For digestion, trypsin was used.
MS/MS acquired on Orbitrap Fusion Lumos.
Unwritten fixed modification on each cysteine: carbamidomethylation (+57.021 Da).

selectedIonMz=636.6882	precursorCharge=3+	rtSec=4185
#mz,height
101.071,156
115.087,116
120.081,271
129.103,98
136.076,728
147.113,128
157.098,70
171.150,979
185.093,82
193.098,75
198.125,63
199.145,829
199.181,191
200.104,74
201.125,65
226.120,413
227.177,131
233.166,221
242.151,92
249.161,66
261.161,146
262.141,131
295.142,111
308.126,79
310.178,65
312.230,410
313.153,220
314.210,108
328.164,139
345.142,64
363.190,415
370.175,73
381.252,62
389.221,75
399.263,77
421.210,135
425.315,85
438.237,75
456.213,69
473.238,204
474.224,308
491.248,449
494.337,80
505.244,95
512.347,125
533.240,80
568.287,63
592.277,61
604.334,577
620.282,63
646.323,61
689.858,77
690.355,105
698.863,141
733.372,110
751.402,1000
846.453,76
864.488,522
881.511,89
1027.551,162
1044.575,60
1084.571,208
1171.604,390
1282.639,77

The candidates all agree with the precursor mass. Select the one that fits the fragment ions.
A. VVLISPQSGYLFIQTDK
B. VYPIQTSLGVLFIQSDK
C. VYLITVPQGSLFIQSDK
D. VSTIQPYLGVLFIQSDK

A, peptide VVLISPQSGYLFIQTDK.

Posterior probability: 0.99
Peak identities:
- 101.071: imm(Q)
- 120.081: imm(F)
- 129.103: y1-H2O
- 136.076: imm(Y)
- 147.113: y1
- 157.098: int(SP-CO)
- 171.150: a2
- 185.093: int(SP)
- 198.125: int(PQ-CO)
- 199.145: b2
- 199.181: int(LI-CO)
- 201.125: int(IS)
- 226.120: int(PQ)
- 227.177: int(LI)
- 233.166: int(LF-CO)
- 242.151: int(IQ)
- 261.161: int(LF)
- 262.141: y2
- 295.142: int(SPQ-H2O)
- 308.126: int(SGY)
- 312.230: b3
- 313.153: int(SPQ)
- 314.210: int(LIS)
- 345.142: int(QTD)
- 363.190: y3
- 370.175: int(PQSG)
- 389.221: int(FIQ)
- 421.210: int(SGYL)
- 425.315: b4
- 473.238: y4-H2O
- 474.224: y4-NH3
- 491.248: y4
- 494.337: b5-H2O
- 512.347: b5
- 533.240: int(PQSGY)
- 604.334: y5
- 646.323: int(PQSGYL)
- 689.858: y12-H2O^2+
- 690.355: y12-NH3^2+
- 698.863: y12^2+
- 733.372: y13-H2O^2+
- 751.402: y6
- 846.453: y15-H2O^2+
- 864.488: y7
- 881.511: b9
- 1027.551: y8
- 1044.575: b10
- 1084.571: y9
- 1171.604: y10
- 1282.639: y11-NH3